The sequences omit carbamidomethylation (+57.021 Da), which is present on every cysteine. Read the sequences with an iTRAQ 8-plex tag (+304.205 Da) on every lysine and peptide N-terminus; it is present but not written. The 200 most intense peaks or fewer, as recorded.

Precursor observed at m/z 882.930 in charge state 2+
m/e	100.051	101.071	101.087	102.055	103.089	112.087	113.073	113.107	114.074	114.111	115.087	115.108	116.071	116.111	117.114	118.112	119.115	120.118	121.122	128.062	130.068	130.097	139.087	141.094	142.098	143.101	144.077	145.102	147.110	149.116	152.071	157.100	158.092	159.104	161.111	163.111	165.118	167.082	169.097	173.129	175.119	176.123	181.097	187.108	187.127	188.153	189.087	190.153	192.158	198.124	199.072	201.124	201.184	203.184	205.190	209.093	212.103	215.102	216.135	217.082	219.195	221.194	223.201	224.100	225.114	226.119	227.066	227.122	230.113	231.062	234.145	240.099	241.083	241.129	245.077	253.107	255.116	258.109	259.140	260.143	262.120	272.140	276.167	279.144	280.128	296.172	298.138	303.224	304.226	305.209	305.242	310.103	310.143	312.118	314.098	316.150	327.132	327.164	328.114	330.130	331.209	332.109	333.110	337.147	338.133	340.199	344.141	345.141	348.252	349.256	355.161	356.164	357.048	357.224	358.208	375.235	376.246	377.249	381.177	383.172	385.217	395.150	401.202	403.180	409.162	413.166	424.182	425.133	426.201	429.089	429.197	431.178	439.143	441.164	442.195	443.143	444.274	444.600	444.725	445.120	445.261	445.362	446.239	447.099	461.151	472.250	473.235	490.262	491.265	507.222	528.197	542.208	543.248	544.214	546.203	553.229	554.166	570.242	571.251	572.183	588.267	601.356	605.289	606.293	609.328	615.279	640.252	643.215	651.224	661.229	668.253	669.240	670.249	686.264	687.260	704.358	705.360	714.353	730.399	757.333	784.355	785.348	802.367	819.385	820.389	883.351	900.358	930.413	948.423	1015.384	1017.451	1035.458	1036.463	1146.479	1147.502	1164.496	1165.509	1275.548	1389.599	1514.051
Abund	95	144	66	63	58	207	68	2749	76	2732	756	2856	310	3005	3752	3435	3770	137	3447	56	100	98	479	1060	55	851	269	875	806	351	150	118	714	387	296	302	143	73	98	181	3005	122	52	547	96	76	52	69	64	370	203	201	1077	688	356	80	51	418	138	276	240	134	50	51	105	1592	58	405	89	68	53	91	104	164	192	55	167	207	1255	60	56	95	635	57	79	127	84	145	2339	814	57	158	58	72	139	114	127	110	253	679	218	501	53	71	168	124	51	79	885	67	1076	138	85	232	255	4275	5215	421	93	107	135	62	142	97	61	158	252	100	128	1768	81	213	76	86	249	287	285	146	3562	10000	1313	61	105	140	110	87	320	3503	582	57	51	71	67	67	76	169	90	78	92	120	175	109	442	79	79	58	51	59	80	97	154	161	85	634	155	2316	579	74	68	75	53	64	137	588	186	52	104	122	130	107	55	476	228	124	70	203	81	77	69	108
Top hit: APQESEDVDDVTR
Confidence: firm, 99%
Alternative assignments: n/a
Formula: C65[13C]7H117N20[15N]O30 | Cleavages seen: 11 of 12 | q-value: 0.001 | Observed mass: 1763.845 Da | Order not fixed by the main ion series: P2-Q3
What each peak is: 101.071: imm Q, 102.055: imm E, 112.087: imm R-NH3, 113.107: tag reporter, 114.111: tag reporter, 115.108: tag reporter, 116.111: tag reporter, 117.114: tag reporter, 118.112: tag reporter, 119.115: tag reporter, 120.118: tag reporter, 121.122: tag reporter, 158.092: y1-NH3, 175.119: y1, 176.123: y1 isotope, 259.140: y2-NH3, 260.143: y2-NH3 isotope, 276.167: y2, 298.138: internal-DVT-H2O, 305.209: cleaved tag, 314.098: internal-SED-H2O, 316.150: internal-DVT, 327.132: internal-QES-H2O, 330.130: internal-DVD, 332.109: internal-SED, 333.110: internal-SED isotope, 337.147: internal-PQE-H2O, 344.141: internal-EDV, 345.141: internal-QES, 348.252: a1, 349.256: a1 isotope, 355.161: internal-PQE, 356.164: internal-PQE isotope, 357.224: y3-H2O, 358.208: y3-NH3, 375.235: y3, 376.246: b1, 377.249: b1 isotope, 429.197: internal-VDDV, 431.178: internal-SEDV, 442.195: internal-PQES, 461.151: internal-ESED, 472.250: y4-H2O, 473.235: y4-NH3, 490.262: y4, 491.265: y4 isotope, 588.267: y5-NH3, 601.356: b3, 605.289: y5, 606.293: y5 isotope, 686.264: internal-PQESED, 687.260: internal-PQESED isotope, 704.358: y6, 705.360: y6 isotope, 730.399: b4, 819.385: y7, 820.389: y7 isotope, 930.413: y8-H2O, 948.423: y8, 1017.451: y9-H2O, 1035.458: y9, 1036.463: y9 isotope, 1164.496: y10, 1165.509: y10 isotope

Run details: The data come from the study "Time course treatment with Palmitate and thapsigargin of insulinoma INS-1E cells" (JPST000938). The specimen is from Rattus rattus. Sample conditions: material: INS-1E insulinoma cells; strain: INS-1E. Digested with trypsin. Recorded with HCD fragmentation (instrument: LTQ Orbitrap Velos).